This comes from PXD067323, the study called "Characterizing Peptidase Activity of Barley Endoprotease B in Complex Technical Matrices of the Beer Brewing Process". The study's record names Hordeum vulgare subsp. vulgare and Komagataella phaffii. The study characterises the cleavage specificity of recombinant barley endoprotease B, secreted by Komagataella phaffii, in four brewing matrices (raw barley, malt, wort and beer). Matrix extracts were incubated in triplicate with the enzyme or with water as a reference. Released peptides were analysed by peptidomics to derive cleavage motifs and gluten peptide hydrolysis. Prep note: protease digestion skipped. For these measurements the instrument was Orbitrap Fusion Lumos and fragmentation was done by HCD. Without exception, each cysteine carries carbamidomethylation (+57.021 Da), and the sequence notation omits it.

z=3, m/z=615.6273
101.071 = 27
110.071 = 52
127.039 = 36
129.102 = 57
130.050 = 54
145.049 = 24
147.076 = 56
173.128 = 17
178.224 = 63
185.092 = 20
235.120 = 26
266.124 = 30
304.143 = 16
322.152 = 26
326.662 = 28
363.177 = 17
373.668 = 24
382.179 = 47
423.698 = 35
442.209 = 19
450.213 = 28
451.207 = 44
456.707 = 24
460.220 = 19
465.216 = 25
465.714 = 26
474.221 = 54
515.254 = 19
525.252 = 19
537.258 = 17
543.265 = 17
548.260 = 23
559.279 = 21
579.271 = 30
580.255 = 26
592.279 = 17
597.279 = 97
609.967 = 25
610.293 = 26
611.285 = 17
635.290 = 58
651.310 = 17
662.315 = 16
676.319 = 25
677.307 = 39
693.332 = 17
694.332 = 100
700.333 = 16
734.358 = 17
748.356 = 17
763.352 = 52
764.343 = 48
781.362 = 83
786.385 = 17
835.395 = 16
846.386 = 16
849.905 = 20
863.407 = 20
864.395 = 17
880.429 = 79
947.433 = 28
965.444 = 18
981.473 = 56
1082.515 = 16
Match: SPHQGQQTTVSPHQGQQ
Conf.: confident
Modified residues: none | Elemental formula: C75H117N27O28 | Calculated mass: 1843.8561 Da | Precursor error: +2.1 ppm | Bonds covered: 12 of 16 | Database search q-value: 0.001 | Precursor neutral mass: 1843.860 Da
Fragment annotation:
immonium Q: 101.071
immonium H: 110.071
y1-NH3: 130.050
y1: 147.076
b2: 185.092
int(PH): 235.120
int(HQ): 266.124
b3-H2O: 304.143
b3: 322.152
int(PHQ): 363.177
b7-NH3^2+: 373.668
b7^2+: 382.179
b8-H2O^2+: 423.698
b4: 450.213
int(HQGQ): 451.207
y4: 460.220
b9-H2O^2+: 474.221
int(PHQGQ): 548.260
y5-NH3: 580.255
y5: 597.279
b6: 635.290
int(PHQGQQ): 676.319
y6-NH3: 677.307
b13^2+: 693.332
y6: 694.332
b14-H2O^2+: 748.356
b7: 763.352
y7-NH3: 764.343
y7: 781.362
b8-H2O: 846.386
b16^2+: 849.905
y8-NH3: 863.407
b8: 864.395
y8: 880.429
b9-H2O: 947.433
b9: 965.444
y9: 981.473
y10: 1082.515